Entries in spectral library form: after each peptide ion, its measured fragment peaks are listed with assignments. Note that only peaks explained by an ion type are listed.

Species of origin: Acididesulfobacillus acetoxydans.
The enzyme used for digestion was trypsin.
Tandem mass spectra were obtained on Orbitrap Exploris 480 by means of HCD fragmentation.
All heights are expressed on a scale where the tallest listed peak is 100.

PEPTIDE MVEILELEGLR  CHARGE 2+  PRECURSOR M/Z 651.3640
102.056	31	imm(E)
104.053	55	imm(M)
175.120	49	y1
203.123	93	a2
231.118	58	b2
360.159	31	b3
587.359	29	y5
716.398	62	y6
829.480	74	y7
942.571	59	y8
1071.617	100	y9
Estimated confidence: 0.99

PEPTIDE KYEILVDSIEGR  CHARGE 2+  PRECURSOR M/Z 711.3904
101.108	11	a1
102.055	2	imm(E)
112.088	2	imm(R-NH3)
136.076	8	imm(Y)
175.119	7	y1
215.141	2	internal EI-CO
232.141	19	y2
243.134	3	internal EI
264.173	4	a2
265.121	2	internal YE-CO
274.156	6	b2-H2O
275.141	6	b2-NH3
292.167	16	b2
293.114	13	internal YE
356.220	3	internal EIL
361.184	5	y3
403.201	10	b3-H2O
404.181	8	b3-NH3
406.199	8	internal YEI
421.210	18	b3
474.266	2	y4
506.299	18	a4
516.286	5	b4-H2O
517.269	6	b4-NH3
519.283	3	internal YEIL
534.295	24	b4
561.302	50	y5
619.387	10	a5
630.355	2	b5-NH3
647.380	18	b5
676.330	51	y6
702.386	8	precursor-H2O(2+)
702.878	17	precursor-NH3(2+)
718.450	2	a6
746.448	12	b6
758.377	2	y7-NH3
775.399	81	y7
861.477	9	b7
871.464	2	y8-NH3
888.484	100	y8
1001.569	57	y9
1112.599	6	y10-H2O
1130.612	92	y10
1190.629	3	b10
1293.675	73	y11
Estimated confidence: 0.99

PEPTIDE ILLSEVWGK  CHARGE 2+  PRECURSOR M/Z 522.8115
102.056	7	imm(E)
129.103	19	y1-H2O
173.130	21	internal LS-CO
199.182	89	a2
201.126	15	internal LS
204.136	12	y2
227.177	50	b2
390.216	37	y3
489.287	9	y4
705.361	36	y6
800.430	10	y7-H2O
818.445	100	y7
931.528	23	y8
Estimated confidence: 0.99

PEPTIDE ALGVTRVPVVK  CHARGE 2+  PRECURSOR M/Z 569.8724
101.108	10	imm(K)
129.103	100	y1-H2O
130.087	15	y1-NH3
147.114	31	y1
157.134	23	a2
185.130	10	b2
228.173	5	y2-H2O
242.152	6	b3
246.183	16	y2
397.751	6	b8(2+)
442.305	7	y4
447.286	3	b9(2+)
477.812	6	y9(2+)
534.357	10	y10(2+)
598.372	4	b6
669.446	2	a7
697.445	10	b7
798.530	9	y7
865.568	9	a9
893.562	33	b9
937.588	3	y9-NH3
954.615	28	y9
964.643	10	a10
992.625	22	b10
Estimated confidence: 0.99

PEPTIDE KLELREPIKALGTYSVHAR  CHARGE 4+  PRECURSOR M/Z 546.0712
110.072	22	imm(H)
136.076	55	imm(Y)
175.120	33	y1
192.113	23	y3(2+)
241.647	26	y4(2+)
246.159	20	y2
383.217	69	y3
482.285	43	y4
541.816	73	precursor-NH3(4+)
542.068	100	precursor-NH3(4+) 13C
569.319	75	y5
604.358	24	y16(3+)
647.370	28	y17(3+)
732.376	44	y6
833.433	24	y7
890.456	50	y8
979.602	31	b8
Estimated confidence: 0.99